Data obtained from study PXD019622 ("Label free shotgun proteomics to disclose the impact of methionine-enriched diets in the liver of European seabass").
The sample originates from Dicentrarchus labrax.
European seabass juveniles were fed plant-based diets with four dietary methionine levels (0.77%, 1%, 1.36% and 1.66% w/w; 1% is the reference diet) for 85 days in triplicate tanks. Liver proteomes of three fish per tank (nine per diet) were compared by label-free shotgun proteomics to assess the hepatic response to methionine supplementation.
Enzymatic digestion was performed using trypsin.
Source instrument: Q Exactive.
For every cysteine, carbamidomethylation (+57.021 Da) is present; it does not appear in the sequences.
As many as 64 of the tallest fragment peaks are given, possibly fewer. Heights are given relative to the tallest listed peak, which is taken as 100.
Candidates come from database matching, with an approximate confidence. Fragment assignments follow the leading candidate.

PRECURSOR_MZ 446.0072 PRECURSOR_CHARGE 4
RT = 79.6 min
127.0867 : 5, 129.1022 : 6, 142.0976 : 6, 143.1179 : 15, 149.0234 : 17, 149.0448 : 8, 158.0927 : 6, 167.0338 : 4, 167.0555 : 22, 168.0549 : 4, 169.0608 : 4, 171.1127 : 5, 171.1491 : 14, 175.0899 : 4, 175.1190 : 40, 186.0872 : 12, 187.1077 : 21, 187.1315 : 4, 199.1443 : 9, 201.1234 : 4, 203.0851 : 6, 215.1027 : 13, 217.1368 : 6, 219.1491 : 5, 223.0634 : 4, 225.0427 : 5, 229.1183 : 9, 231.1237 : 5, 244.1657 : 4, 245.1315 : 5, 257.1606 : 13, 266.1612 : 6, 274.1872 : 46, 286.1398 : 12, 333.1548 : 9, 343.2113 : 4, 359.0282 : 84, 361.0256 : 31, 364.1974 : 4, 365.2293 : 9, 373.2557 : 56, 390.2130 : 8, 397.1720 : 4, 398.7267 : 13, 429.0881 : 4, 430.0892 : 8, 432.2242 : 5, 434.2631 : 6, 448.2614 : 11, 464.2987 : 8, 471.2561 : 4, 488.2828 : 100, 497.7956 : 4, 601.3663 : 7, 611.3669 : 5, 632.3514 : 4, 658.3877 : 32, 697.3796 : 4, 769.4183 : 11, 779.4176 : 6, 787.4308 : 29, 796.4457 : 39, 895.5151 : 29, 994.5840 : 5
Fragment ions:
175.1190,y_1+
274.1872,y_2+
373.2557,y_3+
187.1315,y_3++
488.2828,y_4+
601.3663,y_5+
658.3877,y_6+
787.4308,y_7+
266.1612,b_2+
365.2293,b_3+
464.2987,b_4+
611.3669,b_5+
796.4457,b_7+
398.7267,b_7++
895.5151,b_8+
448.2614,b_8++
994.5840,b_9+
497.7956,b_9++
158.0927,y_1-NH3+
257.1606,y_2-NH3+
471.2561,y_4-NH3+
769.4183,y_7-H2O+
779.4176,b_7-NH3+
390.2130,b_7-NH3++
143.1179,int GL-CO
171.1127,int GL
171.1491,int VV-CO
186.0872,int GQ
187.1077,int DV-CO
199.1443,int VV
201.1234,int VE-CO
215.1027,int DV
229.1183,int VE
286.1398,int VEG
333.1548,int FGQ
432.2242,int VFGQ
Best hit: KHVVFGQVVEGLDVVR
Estimated confidence: secure
Modified residues: none; Formula: C81H133N23O22; Calculated mass: 1779.9996 Da; Error: +0.1 ppm; Matched intensity: 69%; Protein: Peptidyl-prolyl cis-trans isomerase (ppiaa, A0A8P4GLS2); Organism: Dicentrarchus labrax; Measured neutral mass: 1780.000 Da; Stretches of unproven order: K1-H2, G6-Q7